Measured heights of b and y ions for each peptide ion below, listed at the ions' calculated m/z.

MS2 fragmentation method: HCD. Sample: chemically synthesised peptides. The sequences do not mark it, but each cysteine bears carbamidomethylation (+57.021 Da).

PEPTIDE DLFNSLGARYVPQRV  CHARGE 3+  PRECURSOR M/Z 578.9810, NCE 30
118.086 / 1 y1
229.118 / 19 b2
250.153 / 1 y4++
274.187 / 1 y2
376.187 / 2 b3
459.269 / 1 y7++
487.756 / 1 b9++
490.230 / 1 b4
494.788 / 1 y8++
499.299 / 10 y4
523.299 / 14 y9++
577.262 / 1 b5
579.841 / 11 y10++
598.367 / 1 y5
623.357 / 26 y11++
680.378 / 61 y12++
753.912 / 100 y13++
761.430 / 1 y6
810.454 / 1 y14++
974.505 / 1 b9
1137.569 / 1 b10

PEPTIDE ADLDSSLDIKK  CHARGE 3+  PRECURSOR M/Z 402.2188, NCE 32
147.113 / 40 y1
187.071 / 74 b2
194.650 / 10 y3++
252.163 / 3 y4++
275.208 / 100 y2
300.155 / 5 b3
308.705 / 7 y5++
352.221 / 14 y6++
388.292 / 67 y3
395.737 / 27 y7++
415.182 / 4 b4
453.251 / 21 y8++
502.214 / 1 b5
503.319 / 67 y4
509.793 / 5 y9++
567.306 / 3 y10++
589.246 / 1 b6
616.403 / 42 y5
703.435 / 46 y6
790.467 / 60 y7
905.494 / 70 y8

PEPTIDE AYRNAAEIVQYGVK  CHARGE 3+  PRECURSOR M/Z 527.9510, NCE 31
147.113 / 9 y1
246.181 / 2 y2
253.130 / 1 b4++
288.648 / 4 b5++
297.666 / 1 y5++
303.203 / 12 y3
324.167 / 5 b6++
347.200 / 4 y6++
388.688 / 8 b7++
391.209 / 4 b3
403.742 / 1 y7++
445.230 / 3 b8++
466.266 / 28 y4
505.252 / 7 b4
576.289 / 28 b5
594.325 / 37 y5
596.322 / 1 y11++
647.326 / 34 b6
674.373 / 3 y12++
693.393 / 71 y6
755.904 / 2 y13++
776.369 / 100 b7
806.477 / 30 y7
889.453 / 24 b8
935.520 / 19 y8
988.521 / 3 b9
1006.557 / 1 y9

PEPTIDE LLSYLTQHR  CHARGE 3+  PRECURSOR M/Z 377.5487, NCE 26
156.593 / 1 y2++
175.119 / 15 y1
227.175 / 14 b2
271.146 / 5 y4++
312.178 / 17 y2
314.207 / 2 b3
327.688 / 25 y5++
409.219 / 22 y6++
440.236 / 25 y3
452.735 / 51 y7++
477.271 / 2 b4
509.277 / 12 y8++
541.284 / 100 y4
654.368 / 99 y5
817.432 / 17 y6
904.464 / 13 y7

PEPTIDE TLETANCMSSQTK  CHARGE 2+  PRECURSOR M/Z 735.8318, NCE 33
147.113 / 24 y1
215.139 / 100 b2
248.160 / 19 y2
344.182 / 15 b3
463.251 / 24 y4
550.283 / 42 y5
681.324 / 31 y6
841.354 / 39 y7
955.397 / 46 y8
1026.434 / 40 y9
1127.482 / 58 y10
1256.525 / 65 y11

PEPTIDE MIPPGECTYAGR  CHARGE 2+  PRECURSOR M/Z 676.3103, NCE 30
175.119 / 1 y1
245.132 / 2 b2
364.163 / 1 y6++
505.722 / 18 y9++
554.248 / 100 y10++
567.289 / 1 y5
727.319 / 2 y6
913.383 / 3 y8
1010.436 / 9 y9
1107.489 / 8 y10

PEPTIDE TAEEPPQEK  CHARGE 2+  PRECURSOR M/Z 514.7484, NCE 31
147.113 / 2 y1
173.092 / 46 b2
276.155 / 3 y2
299.663 / 16 y5++
302.135 / 14 b3
404.214 / 1 y3
431.177 / 4 b4
501.267 / 15 y4
598.320 / 100 y5
727.362 / 6 y6
856.405 / 17 y7
927.442 / 2 y8